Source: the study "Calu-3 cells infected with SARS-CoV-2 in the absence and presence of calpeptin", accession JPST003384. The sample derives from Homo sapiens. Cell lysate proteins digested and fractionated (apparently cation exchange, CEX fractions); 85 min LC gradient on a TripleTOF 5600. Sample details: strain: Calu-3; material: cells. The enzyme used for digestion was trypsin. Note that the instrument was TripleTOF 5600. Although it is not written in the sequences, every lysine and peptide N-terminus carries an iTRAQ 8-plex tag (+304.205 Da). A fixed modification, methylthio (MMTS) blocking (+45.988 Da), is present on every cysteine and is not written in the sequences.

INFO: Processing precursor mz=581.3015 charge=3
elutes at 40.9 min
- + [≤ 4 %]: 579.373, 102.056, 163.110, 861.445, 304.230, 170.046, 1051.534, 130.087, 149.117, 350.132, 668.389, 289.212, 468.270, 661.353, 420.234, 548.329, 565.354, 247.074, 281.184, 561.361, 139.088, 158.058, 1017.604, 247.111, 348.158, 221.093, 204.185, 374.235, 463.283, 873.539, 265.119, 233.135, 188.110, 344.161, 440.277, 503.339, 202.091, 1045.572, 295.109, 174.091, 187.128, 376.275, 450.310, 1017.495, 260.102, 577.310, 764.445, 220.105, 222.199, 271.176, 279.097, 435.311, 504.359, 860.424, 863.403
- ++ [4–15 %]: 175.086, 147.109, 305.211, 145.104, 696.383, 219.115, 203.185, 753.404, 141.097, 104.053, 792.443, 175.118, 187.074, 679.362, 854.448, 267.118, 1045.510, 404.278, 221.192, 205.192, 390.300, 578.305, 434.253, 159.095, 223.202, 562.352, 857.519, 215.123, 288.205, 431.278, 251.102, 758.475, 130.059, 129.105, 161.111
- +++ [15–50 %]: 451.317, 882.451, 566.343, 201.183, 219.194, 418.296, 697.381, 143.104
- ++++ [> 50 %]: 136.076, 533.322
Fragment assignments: 451.317 [y(1)]; 566.343 [y(2)]; 697.381 [y(3)]; 418.296 [b(1)]; 533.322 [b(2)]; 696.383 [b(3)]; 753.404 [b(4)]; 882.451 [b(5)]; 1045.510 [b(6)]; 548.329 [y(2)-H2O]; 390.300 [a(1)]; 668.389 [a(3)]; 854.448 [a(5)]; 221.093 [internal-YG]; 247.074 [internal-MD]; 251.102 [internal-DY-CO]; 279.097 [internal-DY]; 295.109 [internal-YM]; 350.132 [internal-YGE]; 102.056 [imm(E)]; 104.053 [imm(M)]; 136.076 [imm(Y)]; 305.211 [whole tag]
Proposed sequence: IDYGEYMDK
Certainty: 99%
Calculated mass: 1740.8854 Da; Precursor error: -1.6 ppm; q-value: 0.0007; Protein match: Single-stranded DNA-binding protein, mitochondrial (SSBP1, Q04837); Species: Homo sapiens; Measured neutral mass: 1740.883 Da; Order not fixed by the main ion series: none